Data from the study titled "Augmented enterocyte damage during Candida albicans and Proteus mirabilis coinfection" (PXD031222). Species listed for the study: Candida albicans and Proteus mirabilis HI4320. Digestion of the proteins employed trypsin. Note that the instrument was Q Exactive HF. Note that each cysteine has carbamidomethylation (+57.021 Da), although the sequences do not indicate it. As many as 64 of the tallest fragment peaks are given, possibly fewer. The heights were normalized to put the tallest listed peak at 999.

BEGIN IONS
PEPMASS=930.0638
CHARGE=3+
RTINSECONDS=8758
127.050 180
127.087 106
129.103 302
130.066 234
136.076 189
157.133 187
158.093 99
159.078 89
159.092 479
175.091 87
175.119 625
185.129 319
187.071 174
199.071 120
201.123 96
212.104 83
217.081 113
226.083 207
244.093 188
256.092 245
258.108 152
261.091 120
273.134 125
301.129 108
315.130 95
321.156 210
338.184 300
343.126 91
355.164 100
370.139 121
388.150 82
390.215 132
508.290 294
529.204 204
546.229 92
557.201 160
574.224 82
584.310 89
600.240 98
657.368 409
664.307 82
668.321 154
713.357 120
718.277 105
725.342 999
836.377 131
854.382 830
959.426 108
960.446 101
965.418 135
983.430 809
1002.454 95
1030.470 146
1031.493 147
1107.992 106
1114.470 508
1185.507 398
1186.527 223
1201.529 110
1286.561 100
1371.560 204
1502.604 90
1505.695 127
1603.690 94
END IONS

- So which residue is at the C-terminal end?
  It is arginine (R).

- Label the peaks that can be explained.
  175.119: y1, 338.184: y2, 508.290: y4, 668.321: y5, 725.342: y6, 854.382: y7, 983.430: y8, 1114.470: y9, 1185.507: y10, 1371.560: y12, 1502.604: y13, 1107.992: y19 2+, 388.150: b4, 574.224: b5, 1603.690: b14, 158.093: y1-NH3, 321.156: y2-NH3, 836.377: y7-H2O, 965.418: y8-H2O, 127.050: b2-H2O, 256.092: b3-H2O, 370.139: b4-H2O, 557.201: b5-NH3, 546.229: a5, 159.078: internal-GE-CO, 187.071: internal-GE, 199.071: internal-SE-H2O, 217.081: internal-SE, 226.083: internal-EN-H2O, 244.093: internal-EN, 258.108: internal-GEA, 261.091: internal-EM, 273.134: internal-NW-CO, 301.129: internal-NW, 136.076: immonium Y, 159.092: immonium W

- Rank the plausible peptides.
  GSENWAQIRDEMGEAMEEGCGIYR [secure]

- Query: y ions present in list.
  y1, y2, y4, y5, y6, y7, y8, y9, y10, y12, y13 and y19.

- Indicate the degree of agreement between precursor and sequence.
  The m/z calculates to 930.0635, so the error is +0.3 ppm.